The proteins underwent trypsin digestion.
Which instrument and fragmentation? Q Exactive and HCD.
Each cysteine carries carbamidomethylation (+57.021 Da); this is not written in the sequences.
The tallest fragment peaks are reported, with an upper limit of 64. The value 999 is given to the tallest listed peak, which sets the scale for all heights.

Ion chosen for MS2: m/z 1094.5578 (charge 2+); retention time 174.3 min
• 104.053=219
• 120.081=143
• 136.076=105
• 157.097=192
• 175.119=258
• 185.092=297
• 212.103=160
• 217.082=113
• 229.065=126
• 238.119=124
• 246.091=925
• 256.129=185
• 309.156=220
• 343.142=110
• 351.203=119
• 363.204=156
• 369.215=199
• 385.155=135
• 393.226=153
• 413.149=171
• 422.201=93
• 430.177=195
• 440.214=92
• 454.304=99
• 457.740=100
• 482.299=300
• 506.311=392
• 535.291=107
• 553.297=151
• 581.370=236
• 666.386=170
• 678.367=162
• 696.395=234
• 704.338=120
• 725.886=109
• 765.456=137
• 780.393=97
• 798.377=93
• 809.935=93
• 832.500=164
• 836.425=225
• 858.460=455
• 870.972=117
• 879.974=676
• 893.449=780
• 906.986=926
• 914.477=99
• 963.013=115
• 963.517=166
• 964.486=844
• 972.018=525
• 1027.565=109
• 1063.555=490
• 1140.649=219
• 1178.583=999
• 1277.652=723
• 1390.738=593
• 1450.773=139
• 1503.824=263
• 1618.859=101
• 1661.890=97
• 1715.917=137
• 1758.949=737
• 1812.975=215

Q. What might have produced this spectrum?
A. MNPSPGTLLVDVAGGTGDIAFR
Reliability: 0.99
Other contenders: none close

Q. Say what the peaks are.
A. y12 = 1178.583, b2 = 246.091, y10 = 964.486, y9 = 893.449, y18 = 1758.949, y13 = 1277.652, y18++ = 879.974, y14 = 1390.738, y20++ = 972.018, y11 = 1063.555, y4 = 506.311, int PGTLL = 482.299, int PS = 185.092, y15 = 1503.824, y1 = 175.119, int PGTLLV = 581.370, y8 = 836.425, imm. M = 104.053, int PGTL = 369.215, b4 = 430.177, int PS-CO = 157.097, int PGT = 256.129, b4-NH3 = 413.149, y20-H2O++ M+1 = 963.517, int NP = 212.103, y3 = 393.226, int PSPGTL = 553.297, imm. F = 120.081, b2-NH3 = 229.065, int PGT-H2O = 238.119, y18-H2O++ = 870.972, y20-H2O++ = 963.013, b3 = 343.142, y19-H2O++ = 914.477, y17 = 1661.890, b8 = 798.377, int PSPGT = 440.214

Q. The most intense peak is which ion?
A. Peak at m/z 1178.583, assigned y12: the last 12 residues (DVAGGTGDIAFR), charge 1+.

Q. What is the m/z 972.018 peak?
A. Ion: y20++. m/z: 972.018. Corresponds to the last 20 residues (PSPGTLLVDVAGGTGDIAFR), charge 2+.

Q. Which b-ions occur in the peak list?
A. b2, b3, b4 and b8.

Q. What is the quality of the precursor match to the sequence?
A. The error is +0.8 ppm, given a calculated m/z of 1094.5570.